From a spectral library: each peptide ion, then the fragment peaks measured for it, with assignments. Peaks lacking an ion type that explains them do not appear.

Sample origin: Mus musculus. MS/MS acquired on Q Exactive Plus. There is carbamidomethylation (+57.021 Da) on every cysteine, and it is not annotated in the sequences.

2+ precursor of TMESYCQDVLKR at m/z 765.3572
> 133.043 8 <imm. C(cam)>
> 136.075 33 <imm. Y>
> 175.119 63 <y1+>
> 205.100 100 <a2+>
> 233.095 67 <b2+>
> 303.213 15 <y2+>
> 362.137 23 <b3+>
> 416.297 20 <y3+>
> 431.157 10 <b4-H2O+>
> 449.169 9 <b4+>
> 459.745 7 <y7++>
> 515.366 22 <y4+>
> 541.272 18 <y8++>
> 584.792 23 <y9++>
> 630.395 17 <y5+>
> 649.313 30 <y10++>
> 714.833 12 <y11++>
> 756.850 8 <precursor-NH3++>
> 758.453 23 <y6+>
> 901.458 6 <y7-NH3+>
> 918.481 63 <y7+>
> 1081.544 36 <y8+>
> 1168.577 65 <y9+>
> 1279.615 10 <y10-H2O+>
> 1280.598 9 <y10-NH3+>
> 1297.619 60 <y10+>
Posterior probability: 0.99

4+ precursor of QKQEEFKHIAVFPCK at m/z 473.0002
> 130.086 7 <y1-NH3+>
> 133.043 7 <imm. C(cam)>
> 143.118 8 <internal AV-CO>
> 147.113 11 <y1+>
> 157.133 4 <internal IA-CO>
> 171.113 4 <internal AV>
> 185.128 4 <internal IA>
> 202.602 6 <y3++>
> 230.096 9 <internal PC-CO>
> 239.150 10 <b2-H2O+>
> 240.133 12 <b2-NH3+>
> 251.150 3 <internal HI>
> 258.090 21 <internal PC>
> 276.136 5 <y4++>
> 289.133 3 <y2-H2O+>
> 307.142 24 <y2+>
> 368.194 4 <b3-NH3+>
> 385.216 4 <b3+>
> 386.186 5 <y3-H2O+>
> 404.195 100 <y3+>
> 450.283 4 <internal KHIA>
> 486.254 6 <y8++>
> 497.238 5 <b4-NH3+>
> 519.262 10 <b8-H2O++>
> 519.755 18 <b8-NH3++>
> 528.272 4 <b8++>
> 533.258 5 <y4-H2O+>
> 551.263 29 <y4+>
> 575.804 3 <b9-H2O++>
> 576.295 11 <b9-NH3++>
> 611.322 10 <b10-H2O++>
> 611.816 19 <b10-NH3++>
> 650.332 16 <y5+>
> 660.855 6 <b11-H2O++>
> 661.352 9 <b11-NH3++>
> 721.370 14 <y6+>
> 734.884 4 <b12-NH3++>
Posterior probability: 0.99

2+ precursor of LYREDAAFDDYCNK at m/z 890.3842
> 129.102 53 <y1-H2O+>
> 130.086 11 <y1-NH3+>
> 133.042 15 <imm. C(cam)>
> 136.075 34 <imm. Y>
> 147.112 22 <y1+>
> 243.144 4 <y2-H2O+>
> 244.128 13 <y2-NH3+>
> 249.159 8 <a2+>
> 261.155 37 <y2+>
> 275.080 5 <internal CN>
> 378.128 4 <internal FDD>
> 404.157 13 <y3-NH3+>
> 421.185 31 <y3+>
> 433.254 7 <b3+>
> 439.127 4 <internal DYC>
> 584.247 35 <y4+>
> 598.762 10 <b10++>
> 677.323 34 <b5+>
> 699.273 16 <y5+>
> 748.359 12 <b6+>
> 791.398 4 <a7+>
> 814.302 9 <y6+>
> 819.396 22 <b7+>
> 881.873 16 <precursor-NH3++>
> 938.468 6 <a8+>
> 961.368 8 <y7+>
> 966.463 22 <b8+>
> 1032.413 4 <y8+>
> 1081.491 40 <b9+>
> 1103.442 11 <y9+>
> 1196.518 100 <b10+>
> 1218.475 4 <y10+>
> 1331.582 6 <a11+>
> 1347.501 4 <y11+>
> 1359.580 36 <b11+>
> 1491.612 13 <a12+>
> 1519.610 20 <b12+>
> 1605.664 4 <a13+>
> 1633.653 15 <b13+>
> 1634.640 19 <b13+ iso1>
> 1635.623 5 <b13+ iso2>
Posterior probability: 0.99